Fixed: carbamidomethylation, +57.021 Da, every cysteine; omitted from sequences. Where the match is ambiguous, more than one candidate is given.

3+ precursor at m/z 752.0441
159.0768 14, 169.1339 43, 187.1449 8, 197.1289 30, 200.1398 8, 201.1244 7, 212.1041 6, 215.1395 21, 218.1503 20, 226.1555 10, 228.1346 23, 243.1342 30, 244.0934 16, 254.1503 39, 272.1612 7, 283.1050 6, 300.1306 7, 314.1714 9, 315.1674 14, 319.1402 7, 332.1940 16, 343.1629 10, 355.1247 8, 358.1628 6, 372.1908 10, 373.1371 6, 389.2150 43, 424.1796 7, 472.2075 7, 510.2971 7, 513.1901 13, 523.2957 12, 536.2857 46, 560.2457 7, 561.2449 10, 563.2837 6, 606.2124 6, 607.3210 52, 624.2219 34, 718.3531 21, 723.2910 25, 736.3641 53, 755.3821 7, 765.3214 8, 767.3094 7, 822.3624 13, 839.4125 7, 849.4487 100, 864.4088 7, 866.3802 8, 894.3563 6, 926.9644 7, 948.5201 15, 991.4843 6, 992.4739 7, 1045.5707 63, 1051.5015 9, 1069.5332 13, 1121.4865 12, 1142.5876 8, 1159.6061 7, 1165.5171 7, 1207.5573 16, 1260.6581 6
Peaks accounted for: 218.15 -> y2 +AK | 332.19 -> y3 +N | 389.22 -> y4 +G | 536.29 -> y5 +F | 607.32 -> y6 +A | 736.36 -> y7 +E | 849.45 -> y8 +L | 948.52 -> y9 +V | 1045.57 -> y10 +P | 1159.61 -> y11 +N | 1260.66 -> y12 +T | 159.08 -> b2 +GT | 272.16 -> b3 +L | 767.31 -> b7 | 866.38 -> b8 +V | 200.14 -> y2-H2O | 201.12 -> y2-NH3 | 315.17 -> y3-NH3 | 372.19 -> y4-NH3 | 718.35 -> y7-H2O | 1142.59 -> y11-NH3 | 254.15 -> b3-H2O | 169.13 -> internal PV-CO | 187.14 -> internal TL-CO | 197.13 -> internal PV | 212.10 -> internal NP | 215.14 -> internal TL | 228.13 -> internal QV | 243.13 -> internal LE | 314.17 -> internal LEA | 319.14 -> internal FGN | 510.30 -> internal PVLEA
Top hit: GTLEDQVVQTNPVLEAFGNAK with an aluminium ion in place of three protons (+23.958 Da) (unlocalised) [0.90]
Protein: Myosin heavy chain isoform L (Mhc, A0A1B1NJ80); Protein positions: 216-236

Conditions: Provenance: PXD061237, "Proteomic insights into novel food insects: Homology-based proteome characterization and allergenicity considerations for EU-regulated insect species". The digestion used trypsin. The instrument in this experiment was Q Exactive HF.